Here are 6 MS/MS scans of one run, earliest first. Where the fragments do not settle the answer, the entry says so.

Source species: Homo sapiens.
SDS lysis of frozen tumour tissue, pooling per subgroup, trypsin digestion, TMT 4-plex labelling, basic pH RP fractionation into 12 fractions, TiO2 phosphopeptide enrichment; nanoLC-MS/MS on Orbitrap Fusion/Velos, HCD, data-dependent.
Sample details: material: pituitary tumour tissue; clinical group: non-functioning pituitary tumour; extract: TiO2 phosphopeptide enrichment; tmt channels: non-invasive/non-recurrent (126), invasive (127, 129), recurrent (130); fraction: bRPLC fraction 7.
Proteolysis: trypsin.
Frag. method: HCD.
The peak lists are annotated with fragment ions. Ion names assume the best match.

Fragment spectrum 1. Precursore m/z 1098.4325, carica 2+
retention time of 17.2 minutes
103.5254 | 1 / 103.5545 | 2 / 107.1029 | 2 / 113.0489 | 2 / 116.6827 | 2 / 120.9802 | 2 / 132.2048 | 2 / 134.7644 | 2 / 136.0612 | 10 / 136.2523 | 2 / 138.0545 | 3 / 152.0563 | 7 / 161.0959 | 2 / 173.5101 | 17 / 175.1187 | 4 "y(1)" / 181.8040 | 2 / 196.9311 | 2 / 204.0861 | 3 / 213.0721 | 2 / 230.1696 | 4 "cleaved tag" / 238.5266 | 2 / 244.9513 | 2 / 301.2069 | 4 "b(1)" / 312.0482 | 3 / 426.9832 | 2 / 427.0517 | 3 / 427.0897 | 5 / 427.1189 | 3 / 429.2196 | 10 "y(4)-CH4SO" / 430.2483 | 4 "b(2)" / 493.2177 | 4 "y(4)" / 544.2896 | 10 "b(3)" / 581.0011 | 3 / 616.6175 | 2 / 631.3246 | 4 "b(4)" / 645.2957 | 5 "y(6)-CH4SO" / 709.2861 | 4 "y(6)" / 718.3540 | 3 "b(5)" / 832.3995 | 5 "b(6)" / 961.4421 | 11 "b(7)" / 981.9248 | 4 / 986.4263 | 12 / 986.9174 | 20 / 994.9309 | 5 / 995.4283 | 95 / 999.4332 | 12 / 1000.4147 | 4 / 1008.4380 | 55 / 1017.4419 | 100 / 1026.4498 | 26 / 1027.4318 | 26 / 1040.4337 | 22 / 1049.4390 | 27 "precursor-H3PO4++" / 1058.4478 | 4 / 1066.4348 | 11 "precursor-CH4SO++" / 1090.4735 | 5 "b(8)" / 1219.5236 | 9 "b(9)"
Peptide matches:
1) (+229.16)-AENSSNEEETS(+79.97)SEGNM(+15.99)R, probability 70%
2) (+229.16)-AENSSNEEET(+79.97)SSEGNM(+15.99)R, probability 20%
3) (+229.16)-AENSSNEEETSS(+79.97)EGNM(+15.99)R, probability 5%
From protein: SPARC-like protein 1 (SPARCL1, Q14515); Precursor neutral mass: 2194.850 Da

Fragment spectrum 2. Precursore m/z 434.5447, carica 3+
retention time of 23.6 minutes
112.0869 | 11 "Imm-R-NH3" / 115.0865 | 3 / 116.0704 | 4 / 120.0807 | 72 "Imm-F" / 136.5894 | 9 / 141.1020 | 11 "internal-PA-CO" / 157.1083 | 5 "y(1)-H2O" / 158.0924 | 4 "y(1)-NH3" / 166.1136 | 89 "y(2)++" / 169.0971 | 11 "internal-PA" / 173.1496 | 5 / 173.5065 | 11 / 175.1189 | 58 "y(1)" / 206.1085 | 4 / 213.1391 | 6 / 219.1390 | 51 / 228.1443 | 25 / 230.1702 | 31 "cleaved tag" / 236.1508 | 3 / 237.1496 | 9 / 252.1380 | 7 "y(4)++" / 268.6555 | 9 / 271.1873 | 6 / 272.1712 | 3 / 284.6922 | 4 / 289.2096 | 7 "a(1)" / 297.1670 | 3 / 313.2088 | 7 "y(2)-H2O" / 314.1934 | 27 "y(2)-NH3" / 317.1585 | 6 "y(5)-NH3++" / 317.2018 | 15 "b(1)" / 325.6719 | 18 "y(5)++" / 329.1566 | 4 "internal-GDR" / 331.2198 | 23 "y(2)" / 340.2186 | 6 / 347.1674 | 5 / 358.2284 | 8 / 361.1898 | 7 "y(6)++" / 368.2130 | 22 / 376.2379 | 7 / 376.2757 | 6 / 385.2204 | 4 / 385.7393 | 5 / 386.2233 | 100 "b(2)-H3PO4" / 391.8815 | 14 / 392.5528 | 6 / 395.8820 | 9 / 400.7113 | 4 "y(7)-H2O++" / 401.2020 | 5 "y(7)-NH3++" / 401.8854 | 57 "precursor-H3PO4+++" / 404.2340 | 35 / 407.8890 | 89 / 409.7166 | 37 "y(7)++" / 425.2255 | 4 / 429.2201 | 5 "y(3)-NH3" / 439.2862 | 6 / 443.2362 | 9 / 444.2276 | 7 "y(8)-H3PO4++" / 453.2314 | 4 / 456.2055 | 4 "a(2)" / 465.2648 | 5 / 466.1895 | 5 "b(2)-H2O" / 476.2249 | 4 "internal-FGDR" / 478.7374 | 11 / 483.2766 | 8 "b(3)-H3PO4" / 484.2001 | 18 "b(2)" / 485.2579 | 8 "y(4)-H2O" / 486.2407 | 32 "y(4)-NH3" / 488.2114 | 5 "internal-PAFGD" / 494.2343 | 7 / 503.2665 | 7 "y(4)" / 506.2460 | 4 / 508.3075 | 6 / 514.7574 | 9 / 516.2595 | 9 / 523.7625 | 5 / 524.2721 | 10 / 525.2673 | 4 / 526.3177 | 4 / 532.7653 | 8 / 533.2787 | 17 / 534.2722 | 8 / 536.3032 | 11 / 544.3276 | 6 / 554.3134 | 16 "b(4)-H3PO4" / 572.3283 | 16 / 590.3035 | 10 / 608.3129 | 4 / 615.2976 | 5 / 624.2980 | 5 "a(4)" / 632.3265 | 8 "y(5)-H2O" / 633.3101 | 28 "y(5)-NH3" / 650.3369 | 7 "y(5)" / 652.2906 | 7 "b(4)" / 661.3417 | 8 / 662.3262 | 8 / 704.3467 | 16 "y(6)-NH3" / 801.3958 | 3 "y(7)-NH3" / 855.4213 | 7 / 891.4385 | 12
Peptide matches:
1) (+229.16)-SS(+79.97)PAFGDRR, probability 99%
Precursor error: -0.4 ppm; From protein: Delta-aminolevulinic acid dehydratase (ALAD, P13716); Precursor neutral mass: 1300.612 Da

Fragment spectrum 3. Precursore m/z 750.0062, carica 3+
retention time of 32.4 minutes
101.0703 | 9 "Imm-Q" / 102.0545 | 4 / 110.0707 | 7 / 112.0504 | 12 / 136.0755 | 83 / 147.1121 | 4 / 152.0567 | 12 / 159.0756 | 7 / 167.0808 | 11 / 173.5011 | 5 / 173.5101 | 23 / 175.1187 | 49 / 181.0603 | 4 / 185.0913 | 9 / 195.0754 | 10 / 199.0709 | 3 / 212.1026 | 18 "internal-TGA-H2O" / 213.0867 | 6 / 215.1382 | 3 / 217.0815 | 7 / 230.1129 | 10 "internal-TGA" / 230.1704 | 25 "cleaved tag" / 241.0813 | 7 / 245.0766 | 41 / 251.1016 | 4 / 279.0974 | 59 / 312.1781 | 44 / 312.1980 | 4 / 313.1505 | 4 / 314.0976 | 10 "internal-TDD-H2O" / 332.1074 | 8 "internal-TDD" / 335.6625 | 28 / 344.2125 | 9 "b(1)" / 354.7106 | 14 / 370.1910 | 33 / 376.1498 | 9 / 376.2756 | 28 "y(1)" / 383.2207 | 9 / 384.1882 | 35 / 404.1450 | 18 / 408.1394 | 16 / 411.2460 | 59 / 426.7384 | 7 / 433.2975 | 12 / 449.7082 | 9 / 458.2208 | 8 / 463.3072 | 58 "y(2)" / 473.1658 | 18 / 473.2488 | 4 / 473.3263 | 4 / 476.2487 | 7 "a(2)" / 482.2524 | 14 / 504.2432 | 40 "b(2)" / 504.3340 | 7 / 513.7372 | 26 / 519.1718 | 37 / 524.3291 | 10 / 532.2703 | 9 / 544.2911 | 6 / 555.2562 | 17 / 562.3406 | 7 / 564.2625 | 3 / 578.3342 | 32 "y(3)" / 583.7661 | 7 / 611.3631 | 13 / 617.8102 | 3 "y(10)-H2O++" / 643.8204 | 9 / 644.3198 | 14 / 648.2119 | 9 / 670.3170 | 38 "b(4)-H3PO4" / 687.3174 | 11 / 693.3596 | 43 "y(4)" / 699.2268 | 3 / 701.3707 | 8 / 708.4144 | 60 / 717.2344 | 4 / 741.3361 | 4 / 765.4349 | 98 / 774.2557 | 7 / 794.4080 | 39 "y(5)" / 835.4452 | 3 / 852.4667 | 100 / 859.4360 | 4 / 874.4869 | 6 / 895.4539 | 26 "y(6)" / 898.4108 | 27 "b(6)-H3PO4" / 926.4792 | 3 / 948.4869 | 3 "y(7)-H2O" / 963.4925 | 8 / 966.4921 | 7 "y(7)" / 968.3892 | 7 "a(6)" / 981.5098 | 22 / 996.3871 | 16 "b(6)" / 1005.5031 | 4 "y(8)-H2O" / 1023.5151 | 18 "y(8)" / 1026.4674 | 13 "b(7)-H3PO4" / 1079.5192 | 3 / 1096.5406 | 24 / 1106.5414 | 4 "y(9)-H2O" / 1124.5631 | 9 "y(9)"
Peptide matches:
1) (+229.16)-NC(+57.02)PS(+79.97)PMQTGATTDDSK(+229.16), probability 99%
Precursor error: +0.6 ppm; From protein: ELAV-like protein 4 (ELAVL4, P26378); Precursor neutral mass: 2246.997 Da

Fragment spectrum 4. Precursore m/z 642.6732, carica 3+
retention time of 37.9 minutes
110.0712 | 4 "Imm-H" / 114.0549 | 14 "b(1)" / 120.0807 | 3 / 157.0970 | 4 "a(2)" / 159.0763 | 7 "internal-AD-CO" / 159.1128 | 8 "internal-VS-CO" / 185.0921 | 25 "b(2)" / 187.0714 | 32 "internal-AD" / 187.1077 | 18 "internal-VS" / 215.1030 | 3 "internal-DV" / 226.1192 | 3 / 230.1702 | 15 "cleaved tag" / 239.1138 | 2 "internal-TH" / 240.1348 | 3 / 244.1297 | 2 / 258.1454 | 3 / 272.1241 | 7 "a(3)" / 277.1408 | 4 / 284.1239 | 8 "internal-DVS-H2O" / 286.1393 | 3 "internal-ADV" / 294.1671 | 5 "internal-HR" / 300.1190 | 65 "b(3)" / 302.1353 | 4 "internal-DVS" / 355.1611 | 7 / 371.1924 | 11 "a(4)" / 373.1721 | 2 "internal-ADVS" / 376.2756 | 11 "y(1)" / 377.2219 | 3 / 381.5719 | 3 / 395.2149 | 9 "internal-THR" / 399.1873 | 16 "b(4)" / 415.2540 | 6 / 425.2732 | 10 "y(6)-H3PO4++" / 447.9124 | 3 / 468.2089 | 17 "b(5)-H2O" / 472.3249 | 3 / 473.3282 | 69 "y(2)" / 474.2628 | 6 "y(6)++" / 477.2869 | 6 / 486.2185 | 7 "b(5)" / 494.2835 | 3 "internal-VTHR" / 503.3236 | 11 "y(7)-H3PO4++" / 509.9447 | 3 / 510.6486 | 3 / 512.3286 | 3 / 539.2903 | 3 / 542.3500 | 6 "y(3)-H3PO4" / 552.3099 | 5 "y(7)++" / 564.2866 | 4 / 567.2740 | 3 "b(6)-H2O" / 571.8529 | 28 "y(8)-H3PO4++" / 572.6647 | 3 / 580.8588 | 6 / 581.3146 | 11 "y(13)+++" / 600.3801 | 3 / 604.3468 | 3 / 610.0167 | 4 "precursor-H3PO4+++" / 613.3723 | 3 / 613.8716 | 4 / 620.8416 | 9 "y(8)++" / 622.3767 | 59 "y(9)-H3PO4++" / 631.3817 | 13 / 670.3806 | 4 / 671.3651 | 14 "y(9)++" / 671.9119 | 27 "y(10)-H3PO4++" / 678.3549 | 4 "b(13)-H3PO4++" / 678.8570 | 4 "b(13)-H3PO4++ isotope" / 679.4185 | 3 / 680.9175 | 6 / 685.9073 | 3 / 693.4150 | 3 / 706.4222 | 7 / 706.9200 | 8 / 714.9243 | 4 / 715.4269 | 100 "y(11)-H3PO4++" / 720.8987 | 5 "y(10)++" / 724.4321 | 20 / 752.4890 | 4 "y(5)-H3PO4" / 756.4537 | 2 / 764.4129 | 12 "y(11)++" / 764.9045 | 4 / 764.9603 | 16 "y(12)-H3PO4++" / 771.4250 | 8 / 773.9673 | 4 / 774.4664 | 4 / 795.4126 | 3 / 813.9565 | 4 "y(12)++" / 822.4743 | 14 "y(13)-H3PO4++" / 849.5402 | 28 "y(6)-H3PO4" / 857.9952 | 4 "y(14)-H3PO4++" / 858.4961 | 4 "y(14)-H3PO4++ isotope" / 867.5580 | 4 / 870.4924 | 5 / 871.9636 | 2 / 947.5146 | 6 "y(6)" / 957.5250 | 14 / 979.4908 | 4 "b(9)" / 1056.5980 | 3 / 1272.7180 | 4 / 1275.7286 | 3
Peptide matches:
1) (+42.01)-AADVSVTHRPPLS(+79.97)PK(+229.16), probability 99%
Precursor error: +0.2 ppm; From protein: Ribonucleoprotein PTB-binding 1 (RAVER1, Q8IY67); Precursor neutral mass: 1924.998 Da

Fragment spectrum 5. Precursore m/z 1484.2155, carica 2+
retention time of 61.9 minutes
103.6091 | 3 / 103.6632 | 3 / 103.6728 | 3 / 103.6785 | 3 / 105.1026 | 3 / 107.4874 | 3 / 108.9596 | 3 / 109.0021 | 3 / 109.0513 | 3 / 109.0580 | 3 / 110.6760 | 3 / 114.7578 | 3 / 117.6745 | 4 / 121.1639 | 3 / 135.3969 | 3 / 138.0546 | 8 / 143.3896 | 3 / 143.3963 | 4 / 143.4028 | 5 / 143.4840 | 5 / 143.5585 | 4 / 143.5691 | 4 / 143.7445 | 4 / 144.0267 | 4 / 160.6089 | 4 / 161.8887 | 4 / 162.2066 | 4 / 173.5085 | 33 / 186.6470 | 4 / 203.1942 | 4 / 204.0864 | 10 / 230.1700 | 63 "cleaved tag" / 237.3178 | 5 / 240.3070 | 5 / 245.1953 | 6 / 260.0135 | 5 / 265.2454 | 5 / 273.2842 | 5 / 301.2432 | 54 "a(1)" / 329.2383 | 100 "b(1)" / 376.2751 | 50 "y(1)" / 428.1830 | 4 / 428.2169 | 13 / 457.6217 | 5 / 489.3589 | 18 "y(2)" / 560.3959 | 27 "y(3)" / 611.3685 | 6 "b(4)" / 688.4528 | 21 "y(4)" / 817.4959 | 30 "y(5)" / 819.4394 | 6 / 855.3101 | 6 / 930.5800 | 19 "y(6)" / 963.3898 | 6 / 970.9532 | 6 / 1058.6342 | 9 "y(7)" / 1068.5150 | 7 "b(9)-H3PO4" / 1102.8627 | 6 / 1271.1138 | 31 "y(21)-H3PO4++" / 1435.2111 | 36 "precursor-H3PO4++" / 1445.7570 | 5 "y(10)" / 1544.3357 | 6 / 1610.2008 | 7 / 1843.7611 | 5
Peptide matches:
1) (+229.16)-VPGQGS(+79.97)SEDDLQEEEQIEQAIK(+229.16), probability 50%
2) (+229.16)-VPGQGSS(+79.97)EDDLQEEEQIEQAIK(+229.16), probability 45%
From protein: Secretogranin-2 (SCG2, P13521); Precursor neutral mass: 2966.416 Da

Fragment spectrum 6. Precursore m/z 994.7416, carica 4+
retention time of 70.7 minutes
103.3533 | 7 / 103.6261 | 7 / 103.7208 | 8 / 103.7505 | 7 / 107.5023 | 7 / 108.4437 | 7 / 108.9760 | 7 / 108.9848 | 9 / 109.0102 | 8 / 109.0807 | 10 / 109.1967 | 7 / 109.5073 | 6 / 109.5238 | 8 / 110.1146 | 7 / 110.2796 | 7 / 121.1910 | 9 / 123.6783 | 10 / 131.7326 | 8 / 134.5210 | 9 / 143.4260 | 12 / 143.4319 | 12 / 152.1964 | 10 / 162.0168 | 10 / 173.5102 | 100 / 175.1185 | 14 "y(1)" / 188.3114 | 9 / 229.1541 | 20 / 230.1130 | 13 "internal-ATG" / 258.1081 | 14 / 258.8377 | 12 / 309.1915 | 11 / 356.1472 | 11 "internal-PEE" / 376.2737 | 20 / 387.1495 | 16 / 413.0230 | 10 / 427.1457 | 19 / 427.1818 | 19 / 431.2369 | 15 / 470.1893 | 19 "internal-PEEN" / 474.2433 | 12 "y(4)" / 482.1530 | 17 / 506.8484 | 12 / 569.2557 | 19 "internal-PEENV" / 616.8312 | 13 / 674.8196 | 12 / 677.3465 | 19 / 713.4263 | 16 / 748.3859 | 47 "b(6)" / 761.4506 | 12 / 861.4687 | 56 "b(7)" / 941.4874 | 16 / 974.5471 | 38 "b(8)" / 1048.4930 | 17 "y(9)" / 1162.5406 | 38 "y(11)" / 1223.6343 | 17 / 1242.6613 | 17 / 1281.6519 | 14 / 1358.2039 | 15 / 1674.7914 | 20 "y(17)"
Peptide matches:
1) (+229.16)-ASATGMIIM(+15.99)DGVEVPEENVLPGASSLGGPFGC(+57.02)LNNAR, probability 60%
Precursor neutral mass: 3974.937 Da